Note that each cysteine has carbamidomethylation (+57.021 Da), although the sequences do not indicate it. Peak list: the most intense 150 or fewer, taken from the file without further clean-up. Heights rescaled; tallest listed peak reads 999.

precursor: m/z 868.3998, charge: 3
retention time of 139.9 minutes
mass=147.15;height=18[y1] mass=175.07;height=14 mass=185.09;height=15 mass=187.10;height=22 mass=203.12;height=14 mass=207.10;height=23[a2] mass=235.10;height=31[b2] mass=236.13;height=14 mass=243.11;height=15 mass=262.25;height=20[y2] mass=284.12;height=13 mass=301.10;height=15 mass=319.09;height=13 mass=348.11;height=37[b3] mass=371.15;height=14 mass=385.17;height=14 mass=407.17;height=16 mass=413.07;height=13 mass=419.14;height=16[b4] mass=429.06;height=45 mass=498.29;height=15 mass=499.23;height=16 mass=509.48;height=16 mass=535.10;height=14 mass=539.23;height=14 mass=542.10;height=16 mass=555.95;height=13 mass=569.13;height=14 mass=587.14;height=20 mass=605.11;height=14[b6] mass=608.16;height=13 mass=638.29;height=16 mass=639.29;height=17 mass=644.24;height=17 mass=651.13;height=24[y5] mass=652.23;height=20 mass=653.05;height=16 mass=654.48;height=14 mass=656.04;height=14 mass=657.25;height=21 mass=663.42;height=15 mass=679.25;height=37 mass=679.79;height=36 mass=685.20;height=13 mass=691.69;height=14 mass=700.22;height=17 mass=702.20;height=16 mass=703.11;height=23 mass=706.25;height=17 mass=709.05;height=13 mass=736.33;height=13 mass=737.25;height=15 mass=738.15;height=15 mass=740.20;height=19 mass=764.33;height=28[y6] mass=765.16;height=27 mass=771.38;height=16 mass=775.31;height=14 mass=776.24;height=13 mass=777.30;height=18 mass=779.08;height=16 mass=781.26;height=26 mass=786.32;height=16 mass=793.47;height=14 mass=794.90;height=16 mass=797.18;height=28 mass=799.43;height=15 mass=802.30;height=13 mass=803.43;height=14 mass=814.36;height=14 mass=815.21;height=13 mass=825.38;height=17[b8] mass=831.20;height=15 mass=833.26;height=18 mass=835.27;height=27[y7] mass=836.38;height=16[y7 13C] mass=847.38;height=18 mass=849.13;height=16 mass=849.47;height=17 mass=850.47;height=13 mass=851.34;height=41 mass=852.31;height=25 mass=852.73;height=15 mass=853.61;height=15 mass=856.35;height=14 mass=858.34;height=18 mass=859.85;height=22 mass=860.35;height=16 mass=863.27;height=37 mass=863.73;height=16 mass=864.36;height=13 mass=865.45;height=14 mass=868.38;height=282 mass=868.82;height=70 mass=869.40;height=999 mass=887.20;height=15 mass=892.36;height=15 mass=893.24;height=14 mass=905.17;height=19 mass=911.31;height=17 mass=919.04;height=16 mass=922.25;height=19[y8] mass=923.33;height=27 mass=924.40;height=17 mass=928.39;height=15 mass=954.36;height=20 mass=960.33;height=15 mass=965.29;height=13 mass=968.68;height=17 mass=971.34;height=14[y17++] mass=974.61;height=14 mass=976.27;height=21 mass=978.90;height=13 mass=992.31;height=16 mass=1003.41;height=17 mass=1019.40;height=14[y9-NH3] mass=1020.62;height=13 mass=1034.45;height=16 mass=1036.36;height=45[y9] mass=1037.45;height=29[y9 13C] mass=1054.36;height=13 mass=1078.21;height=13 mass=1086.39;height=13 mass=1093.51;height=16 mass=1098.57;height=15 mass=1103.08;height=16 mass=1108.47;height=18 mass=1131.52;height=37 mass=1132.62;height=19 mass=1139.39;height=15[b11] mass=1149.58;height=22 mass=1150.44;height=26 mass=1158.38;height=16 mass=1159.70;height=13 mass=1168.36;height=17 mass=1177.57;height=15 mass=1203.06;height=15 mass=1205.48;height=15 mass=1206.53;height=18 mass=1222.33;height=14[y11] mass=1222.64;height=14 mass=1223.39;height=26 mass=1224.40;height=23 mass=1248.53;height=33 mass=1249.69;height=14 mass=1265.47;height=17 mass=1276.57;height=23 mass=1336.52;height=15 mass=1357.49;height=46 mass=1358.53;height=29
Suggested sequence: SFLADAGYGEQELDANSALM[Oxidation]ELDK
Confidence in the match: firm
Modified residues: oxidation on M20
Elemental formula: C111H171N27O43S
Monoisotopic mass: 2602.1745 Da
Mass error: +1.2 ppm
Backbone bonds with an ion: 15 of 23
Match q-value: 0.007
From protein: Integrator complex subunit 7 (Ints7, Q7TQK1)
Location: 8-31
Neutral mass: 2602.178 Da

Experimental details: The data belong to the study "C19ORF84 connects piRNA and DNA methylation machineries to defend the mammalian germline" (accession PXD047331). The sample derives from Mus musculus. The enzyme used for digestion was trypsin. Peptides were fragmented with HCD and the spectra were recorded on Orbitrap Fusion Lumos. MS2 resolution: low (0.5 m/z tolerance).